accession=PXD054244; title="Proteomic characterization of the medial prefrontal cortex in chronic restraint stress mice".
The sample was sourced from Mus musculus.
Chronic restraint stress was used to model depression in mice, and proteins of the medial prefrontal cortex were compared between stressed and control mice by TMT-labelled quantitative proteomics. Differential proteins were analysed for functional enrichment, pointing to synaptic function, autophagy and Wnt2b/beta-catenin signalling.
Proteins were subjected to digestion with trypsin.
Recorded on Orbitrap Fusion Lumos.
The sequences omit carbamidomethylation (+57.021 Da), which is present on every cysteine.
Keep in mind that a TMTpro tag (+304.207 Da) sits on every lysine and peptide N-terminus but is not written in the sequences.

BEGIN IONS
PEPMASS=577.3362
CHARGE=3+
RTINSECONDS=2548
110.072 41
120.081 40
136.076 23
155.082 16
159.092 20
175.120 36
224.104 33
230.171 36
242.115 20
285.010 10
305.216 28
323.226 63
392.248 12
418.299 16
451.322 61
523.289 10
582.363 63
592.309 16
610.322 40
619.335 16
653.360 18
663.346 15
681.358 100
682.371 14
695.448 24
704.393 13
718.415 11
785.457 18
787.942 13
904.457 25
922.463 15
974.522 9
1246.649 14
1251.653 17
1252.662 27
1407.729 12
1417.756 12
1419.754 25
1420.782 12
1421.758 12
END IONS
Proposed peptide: SMSAPGSLLMK
Certainty: almost certain, 99%
Mods: only the fixed ones
Molecular formula: C63[13C]14H134N14[15N]4O21S2
Theoretical neutral mass: 1728.9763 Da
Intensity explained: 48%
Source protein: Calcium/calmodulin-dependent protein kinase kinase 1 (Camkk1, Q8VBY2)
Organism: Mus musculus
Annotation: 224.104: int. PGS-H2O; 242.115: int. PGS; 305.216: intact tag; 392.248: b1+; 451.322: y1+; 523.289: b2+; 582.363: y2+; 592.309: b3-H2O+; 610.322: b3+; 653.360: a4+; 663.346: b4-H2O+; 681.358: b4+; 695.448: y3+; 904.457: b7-H2O+; 922.463: b7+